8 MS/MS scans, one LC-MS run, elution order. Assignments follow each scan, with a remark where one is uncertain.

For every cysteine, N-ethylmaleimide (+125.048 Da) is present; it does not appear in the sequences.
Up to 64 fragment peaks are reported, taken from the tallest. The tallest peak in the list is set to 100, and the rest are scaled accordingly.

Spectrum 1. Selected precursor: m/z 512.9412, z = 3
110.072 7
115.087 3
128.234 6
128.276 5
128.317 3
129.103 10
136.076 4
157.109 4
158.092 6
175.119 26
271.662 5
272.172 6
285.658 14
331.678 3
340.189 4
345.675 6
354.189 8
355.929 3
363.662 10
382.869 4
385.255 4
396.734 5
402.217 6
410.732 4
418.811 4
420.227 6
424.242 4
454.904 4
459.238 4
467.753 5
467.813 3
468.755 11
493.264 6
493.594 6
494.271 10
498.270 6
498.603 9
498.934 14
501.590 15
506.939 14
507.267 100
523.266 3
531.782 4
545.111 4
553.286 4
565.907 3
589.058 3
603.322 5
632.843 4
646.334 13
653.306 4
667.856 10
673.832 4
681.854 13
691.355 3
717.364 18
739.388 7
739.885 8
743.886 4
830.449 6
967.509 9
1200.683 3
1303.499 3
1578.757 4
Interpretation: RRQEHLNQTQAR (confidence 99%)
PTMs: none; Formula: C61H105N27O20; Error: -0.7 ppm
What each peak is: 507.267 (precursor-NH3 3+) | 175.119 (y1) | 717.364 (y6) | 285.658 (b4 2+) | 506.939 (precursor-H2O 3+) | 646.334 (b10 2+) | 681.854 (b11 2+) | 967.509 (y8) | 354.189 (b5 2+) | 110.072 (Imm-H) | 345.675 (b5-NH3 2+) | 158.092 (y1-NH3) | 830.449 (y7) | 402.217 (b6-NH3 2+) | 603.322 (y5) | 467.753 (b7 2+) | 410.732 (b6 2+) | 531.782 (b8 2+) | 157.109 (b2 2+) | 424.242 (b3-NH3) | 553.286 (b4-NH3) | 459.238 (b7-NH3 2+) | 523.266 (b8-NH3 2+)

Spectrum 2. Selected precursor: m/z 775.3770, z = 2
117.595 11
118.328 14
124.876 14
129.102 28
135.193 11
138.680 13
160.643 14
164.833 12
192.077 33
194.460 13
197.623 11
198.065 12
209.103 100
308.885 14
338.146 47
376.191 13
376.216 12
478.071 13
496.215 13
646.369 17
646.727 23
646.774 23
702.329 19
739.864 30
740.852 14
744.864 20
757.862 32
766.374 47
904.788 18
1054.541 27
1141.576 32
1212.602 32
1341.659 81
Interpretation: AHEASSLYSEEKAK (confidence 90%)
PTMs: none; Formula: C66H104N18O25; Error: -1.6 ppm
What each peak is: 209.103 (b2) | 1341.659 (y12) | 766.374 (precursor-H2O 2+) | 338.146 (b3) | 1141.576 (y10) | 1212.602 (y11) | 739.864 (y13 2+) | 129.102 (y1-H2O) | 1054.541 (y9) | 702.329 (b13 2+) | 496.215 (b5)

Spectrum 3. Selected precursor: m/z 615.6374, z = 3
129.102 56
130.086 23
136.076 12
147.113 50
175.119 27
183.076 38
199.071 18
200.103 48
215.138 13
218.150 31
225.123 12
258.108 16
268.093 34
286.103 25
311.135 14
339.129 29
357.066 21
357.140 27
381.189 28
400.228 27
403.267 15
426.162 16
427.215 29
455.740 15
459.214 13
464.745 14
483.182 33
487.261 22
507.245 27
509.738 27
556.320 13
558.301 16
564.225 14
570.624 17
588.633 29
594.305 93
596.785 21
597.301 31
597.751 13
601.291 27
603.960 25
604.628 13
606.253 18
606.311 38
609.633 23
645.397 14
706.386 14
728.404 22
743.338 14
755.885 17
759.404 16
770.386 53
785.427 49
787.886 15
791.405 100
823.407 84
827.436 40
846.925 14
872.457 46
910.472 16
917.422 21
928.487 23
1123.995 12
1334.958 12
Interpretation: AQALRDTATM[Oxidation]GYM[Oxidation]AGKK (confidence 90%)
PTMs: oxidation on M10 and oxidation on M13; Formula: C76H129N23O26S2; Error: -0.9 ppm
What each peak is: 791.405 (y15-CH4SO 2+) | 594.305 (precursor-CH4SO 3+) | 823.407 (y15 2+) | 129.102 (y1-H2O) | 770.386 (y7) | 147.113 (y1) | 200.103 (b2) | 827.436 (b8) | 183.076 (b2-NH3) | 427.215 (y8-CH4SO 2+) | 509.738 (y9 2+) | 928.487 (b9) | 130.086 (y1-NH3) | 609.633 (precursor-H2O 3+) | 917.422 (y8) | 755.885 (y14-CH4SO 2+) | 910.472 (b9-H2O) | 403.267 (y4) | 787.886 (y14 2+) | 455.740 (b9-H2O 2+) | 464.745 (b9 2+) | 706.386 (y7-CH4SO) | 459.214 (y8 2+) | 136.076 (Imm-Y)

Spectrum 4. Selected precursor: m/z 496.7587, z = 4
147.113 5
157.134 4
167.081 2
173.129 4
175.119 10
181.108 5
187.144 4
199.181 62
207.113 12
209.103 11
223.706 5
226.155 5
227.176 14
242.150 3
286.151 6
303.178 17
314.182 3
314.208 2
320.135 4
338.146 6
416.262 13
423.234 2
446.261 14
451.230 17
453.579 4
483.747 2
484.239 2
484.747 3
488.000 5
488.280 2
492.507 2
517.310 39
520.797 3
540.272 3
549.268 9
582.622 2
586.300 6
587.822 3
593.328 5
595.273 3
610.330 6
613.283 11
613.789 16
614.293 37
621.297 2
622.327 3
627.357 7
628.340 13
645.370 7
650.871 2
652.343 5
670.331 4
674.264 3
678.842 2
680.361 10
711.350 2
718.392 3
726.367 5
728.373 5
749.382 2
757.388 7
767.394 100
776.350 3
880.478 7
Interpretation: HAEIYPKEEELQTIQR (confidence 99%)
PTMs: none; Formula: C87H138N24O29; Error: -0.2 ppm
What each peak is: 767.394 (y12 2+) | 517.310 (y4) | 614.293 (b5) | 451.230 (b4) | 303.178 (y2) | 613.789 (b10 2+) | 416.262 (y3) | 628.340 (y5-NH3) | 209.103 (b2) | 613.283 (internal-PKEEE) | 175.119 (y1) | 549.268 (b9 2+) | 645.370 (y5) | 627.357 (y5-H2O) | 338.146 (b3) | 286.151 (y2-NH3) | 586.300 (a5) | 181.108 (a2) | 726.367 (internal-PKEEEL) | 226.155 (internal-PK) | 320.135 (b3-H2O) | 670.331 (b11 2+) | 314.182 (y5-H2O 2+) | 484.747 (b8 2+) | 242.150 (internal-LQ) | 484.239 (internal-PKEE) | 423.234 (a4) | 492.507 (precursor-NH3 4+) | 711.350 (b6)
Likely co-fragmented peptide: LISSFPTTK, 2+, precursor 497.28. Ions: 147.113 (y1) | 227.176 (b2) | 314.208 (b3) | 446.261 (y4) | 593.328 (y5) | 680.361 (y6) | 880.478 (y8)

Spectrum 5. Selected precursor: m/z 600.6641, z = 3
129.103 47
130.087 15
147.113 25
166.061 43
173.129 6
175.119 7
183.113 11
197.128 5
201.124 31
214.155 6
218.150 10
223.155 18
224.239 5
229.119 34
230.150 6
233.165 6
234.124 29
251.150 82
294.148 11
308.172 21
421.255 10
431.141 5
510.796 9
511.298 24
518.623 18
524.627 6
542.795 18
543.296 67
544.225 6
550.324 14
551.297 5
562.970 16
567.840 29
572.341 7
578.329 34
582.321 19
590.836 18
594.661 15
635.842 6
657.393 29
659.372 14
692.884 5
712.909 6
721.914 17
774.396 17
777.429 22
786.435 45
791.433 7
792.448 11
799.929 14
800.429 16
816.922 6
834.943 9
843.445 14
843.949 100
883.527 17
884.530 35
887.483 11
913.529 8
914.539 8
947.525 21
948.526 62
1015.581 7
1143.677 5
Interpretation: LDEEGIKKLDAEQIAK (confidence 99%)
PTMs: none; Formula: C78H134N20O28; Error: +1.6 ppm
What each peak is: 843.949 (y15 2+) | 129.103 (y1-H2O) | 786.435 (y14 2+) | 229.119 (b2) | 201.124 (a2) | 657.393 (y12 2+) | 147.113 (y1) | 777.429 (y14-H2O 2+) | 721.914 (y13 2+) | 774.396 (y7) | 562.970 (y15 3+) | 594.661 (precursor-H2O 3+) | 130.087 (y1-NH3) | 659.372 (y6) | 887.483 (y8) | 218.150 (y2) | 834.943 (y15-H2O 2+) | 1015.581 (y9) | 572.341 (y10 2+) | 544.225 (b5) | 524.627 (y14 3+) | 230.150 (y4 2+) | 712.909 (y13-H2O 2+) | 1143.677 (y10) | 431.141 (internal-DEEG)

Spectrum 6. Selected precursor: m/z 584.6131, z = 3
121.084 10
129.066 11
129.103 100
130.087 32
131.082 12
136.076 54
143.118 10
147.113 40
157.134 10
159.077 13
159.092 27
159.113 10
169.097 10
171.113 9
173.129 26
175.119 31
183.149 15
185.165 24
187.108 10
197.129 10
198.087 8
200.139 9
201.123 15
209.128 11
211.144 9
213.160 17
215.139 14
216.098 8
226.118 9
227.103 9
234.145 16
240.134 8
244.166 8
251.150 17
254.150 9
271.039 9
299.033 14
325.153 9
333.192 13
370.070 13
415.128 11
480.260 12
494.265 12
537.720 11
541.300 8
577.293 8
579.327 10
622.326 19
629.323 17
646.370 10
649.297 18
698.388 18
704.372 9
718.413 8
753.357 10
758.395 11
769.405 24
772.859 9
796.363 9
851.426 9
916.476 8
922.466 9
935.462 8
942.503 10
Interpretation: MKAHTM[Oxidation]NEDVVFWK (confidence 50%); alternatively M[Oxidation]KAHTMNEDVVFWK (confidence 40%)
What each peak is (best match): 129.103 (y1-H2O) | 147.113 (y1) | 130.087 (y1-NH3) | 159.092 (Imm-W) | 333.192 (y2) | 480.260 (y3) | 537.720 (b9 2+) | 579.327 (y4) | 922.466 (y7)

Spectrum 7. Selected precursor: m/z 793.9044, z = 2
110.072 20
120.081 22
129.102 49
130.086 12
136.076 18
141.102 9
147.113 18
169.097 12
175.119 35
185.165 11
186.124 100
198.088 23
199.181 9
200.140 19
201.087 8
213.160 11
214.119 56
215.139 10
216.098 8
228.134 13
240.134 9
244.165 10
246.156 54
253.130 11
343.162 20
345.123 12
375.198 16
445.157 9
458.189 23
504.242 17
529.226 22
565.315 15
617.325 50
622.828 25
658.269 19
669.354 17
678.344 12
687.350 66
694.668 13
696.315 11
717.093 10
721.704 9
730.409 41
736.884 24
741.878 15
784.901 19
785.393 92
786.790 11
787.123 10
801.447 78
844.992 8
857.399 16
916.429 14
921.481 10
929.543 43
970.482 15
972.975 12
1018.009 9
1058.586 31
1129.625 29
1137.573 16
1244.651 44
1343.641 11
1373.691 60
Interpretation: NVEDAEKAILEEAR (confidence 99%)
PTMs: none; Formula: C66H111N19O26; Error: -0.3 ppm
What each peak is: 186.124 (a2) | 785.393 (precursor-NH3 2+) | 801.447 (y7) | 687.350 (y12 2+) | 1373.691 (y12) | 214.119 (b2) | 246.156 (y2) | 617.325 (y5) | 1244.651 (y11) | 929.543 (y8) | 730.409 (y6) | 175.119 (y1) | 1058.586 (y9) | 1129.625 (y10) | 622.828 (y11 2+) | 736.884 (y13 2+) | 458.189 (b4) | 529.226 (b5) | 343.162 (b3) | 658.269 (b6) | 200.140 (internal-KA) | 784.901 (precursor-H2O 2+) | 504.242 (y4) | 857.399 (b8) | 375.198 (y3) | 970.482 (b9) | 565.315 (y10 2+) | 678.344 (y12-H2O 2+) | 445.157 (internal-EDAE) | 201.087 (internal-AE)

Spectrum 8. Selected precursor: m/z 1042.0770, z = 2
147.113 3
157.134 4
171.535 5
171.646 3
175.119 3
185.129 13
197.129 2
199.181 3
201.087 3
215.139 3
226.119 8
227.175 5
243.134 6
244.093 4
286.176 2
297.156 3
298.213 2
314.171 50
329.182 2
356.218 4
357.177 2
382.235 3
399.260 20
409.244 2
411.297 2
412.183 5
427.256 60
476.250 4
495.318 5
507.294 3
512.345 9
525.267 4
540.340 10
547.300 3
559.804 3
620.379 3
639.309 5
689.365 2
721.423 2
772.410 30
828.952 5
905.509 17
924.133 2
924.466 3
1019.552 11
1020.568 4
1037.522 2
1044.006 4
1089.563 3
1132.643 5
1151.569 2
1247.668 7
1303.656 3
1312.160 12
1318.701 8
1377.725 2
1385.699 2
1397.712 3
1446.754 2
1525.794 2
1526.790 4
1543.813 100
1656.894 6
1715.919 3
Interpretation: LAEIIPQADINPSTLNFVK (confidence 99%)
PTMs: none; Formula: C95H155N23O29; Error: +1.6 ppm
What each peak is: 1543.813 (y14) | 427.256 (b4) | 314.171 (b3) | 772.410 (y14 2+) | 399.260 (a4) | 905.509 (y8) | 185.129 (b2) | 1019.552 (y9) | 540.340 (b5) | 512.345 (a5) | 1318.701 (y12) | 226.119 (internal-PQ) | 1247.668 (y11) | 1656.894 (y15) | 243.134 (internal-EI) | 1132.643 (y10) | 828.952 (y15 2+) | 412.183 (internal-PQAD) | 227.175 (internal-II) | 639.309 (internal-PQADIN) | 1526.790 (y14-NH3) | 157.134 (a2) | 476.250 (internal-TLNF) | 356.218 (internal-EII) | 525.267 (internal-PQADI) | 201.087 (internal-AE) | 297.156 (internal-PQA) | 147.113 (y1) | 215.139 (internal-TL) | 199.181 (internal-II-CO) | 507.294 (y4) | 620.379 (y5) | 329.182 (internal-TLN) | 1525.794 (y14-H2O) | 1446.754 (y13) | 197.129 (internal-TL-H2O) | 286.176 (a3) | 721.423 (y6) | 409.244 (b4-H2O)

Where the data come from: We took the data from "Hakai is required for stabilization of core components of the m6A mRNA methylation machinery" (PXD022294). In terms of species, the sample is from Drosophila melanogaster. Proteolysis was carried out with trypsin. Acquired on Q Exactive Plus with HCD.